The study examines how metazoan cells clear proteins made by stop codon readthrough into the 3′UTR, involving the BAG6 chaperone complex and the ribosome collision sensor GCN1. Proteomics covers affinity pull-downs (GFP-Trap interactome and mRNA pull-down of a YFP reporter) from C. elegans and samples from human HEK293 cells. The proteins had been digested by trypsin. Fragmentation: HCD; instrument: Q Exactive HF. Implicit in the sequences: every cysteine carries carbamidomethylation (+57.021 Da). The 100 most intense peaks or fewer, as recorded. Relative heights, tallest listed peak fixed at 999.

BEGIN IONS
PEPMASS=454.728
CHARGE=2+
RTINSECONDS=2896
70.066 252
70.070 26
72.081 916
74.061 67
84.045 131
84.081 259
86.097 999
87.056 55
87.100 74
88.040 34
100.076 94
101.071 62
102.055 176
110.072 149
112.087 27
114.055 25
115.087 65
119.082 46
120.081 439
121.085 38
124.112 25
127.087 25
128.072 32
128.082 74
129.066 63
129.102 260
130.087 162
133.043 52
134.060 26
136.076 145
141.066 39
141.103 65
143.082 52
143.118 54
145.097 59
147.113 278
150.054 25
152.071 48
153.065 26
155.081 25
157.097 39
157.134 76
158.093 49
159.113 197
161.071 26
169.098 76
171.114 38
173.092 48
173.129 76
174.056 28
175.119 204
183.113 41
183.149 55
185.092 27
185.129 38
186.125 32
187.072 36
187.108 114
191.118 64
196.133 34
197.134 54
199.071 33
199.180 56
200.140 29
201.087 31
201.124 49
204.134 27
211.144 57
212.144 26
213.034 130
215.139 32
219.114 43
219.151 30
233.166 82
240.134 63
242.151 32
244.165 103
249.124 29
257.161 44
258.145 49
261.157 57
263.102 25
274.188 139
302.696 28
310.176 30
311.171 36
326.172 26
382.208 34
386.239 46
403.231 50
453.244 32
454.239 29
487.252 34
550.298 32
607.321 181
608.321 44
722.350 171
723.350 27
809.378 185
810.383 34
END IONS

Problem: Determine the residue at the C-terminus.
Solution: Residue: arginine (R).

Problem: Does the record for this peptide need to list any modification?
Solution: The answer is no.

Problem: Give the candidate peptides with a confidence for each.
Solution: {"VSDGFEVR": "99%"}

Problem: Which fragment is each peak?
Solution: 72.081 is immonium V, 84.045 is immonium E-H2O, 88.040 is immonium D, 102.055 is immonium E, 112.087 is immonium R-NH3, 120.081 is immonium F, 121.085 is immonium F isotope, 158.093 is y1-NH3, 159.113 is a2, 169.098 is b2-H2O, 175.119 is y1, 187.108 is b2, 257.161 is y2-NH3, 274.188 is y2, 403.231 is y3, 550.298 is y4, 607.321 is y5, 608.321 is y5 isotope, 722.350 is y6, 723.350 is y6 isotope, 809.378 is y7, 810.383 is y7 isotope

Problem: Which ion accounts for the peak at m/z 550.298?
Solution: The peak at m/z 550.298 belongs to y4, i.e. the last 4 residues (FEVR), charge 1+.